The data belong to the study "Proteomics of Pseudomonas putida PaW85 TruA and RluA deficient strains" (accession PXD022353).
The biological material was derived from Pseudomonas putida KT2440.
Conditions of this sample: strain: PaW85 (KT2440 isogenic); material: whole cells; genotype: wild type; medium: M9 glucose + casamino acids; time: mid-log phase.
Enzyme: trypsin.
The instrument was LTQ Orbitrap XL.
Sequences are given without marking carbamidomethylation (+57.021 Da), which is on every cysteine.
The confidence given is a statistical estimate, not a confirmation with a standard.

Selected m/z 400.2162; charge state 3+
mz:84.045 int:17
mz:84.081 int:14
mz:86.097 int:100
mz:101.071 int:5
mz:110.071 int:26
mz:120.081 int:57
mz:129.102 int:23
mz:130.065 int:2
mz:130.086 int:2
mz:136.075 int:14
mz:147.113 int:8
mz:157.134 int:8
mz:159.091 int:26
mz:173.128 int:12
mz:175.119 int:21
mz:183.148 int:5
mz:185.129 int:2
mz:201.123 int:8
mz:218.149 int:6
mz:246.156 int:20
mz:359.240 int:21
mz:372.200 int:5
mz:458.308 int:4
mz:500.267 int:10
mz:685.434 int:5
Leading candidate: NDFHVQVIAR
Reliability: 99%
Elemental formula: C53H83N17O15; Theoretical neutral mass: 1197.6255 Da; Explained intensity: 68%; Cleavages seen: 5 of 9; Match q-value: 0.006; Organism: Pseudomonas putida
Fragment annotation:
imm(Q-NH3) 84.045
imm(L/I) 86.097
imm(Q) 101.071
imm(H) 110.071
imm(F) 120.081
internal IA-CO 157.134
y1 175.119
internal IA 185.129
y2 246.156
y3 359.240
y4 458.308
y6 685.434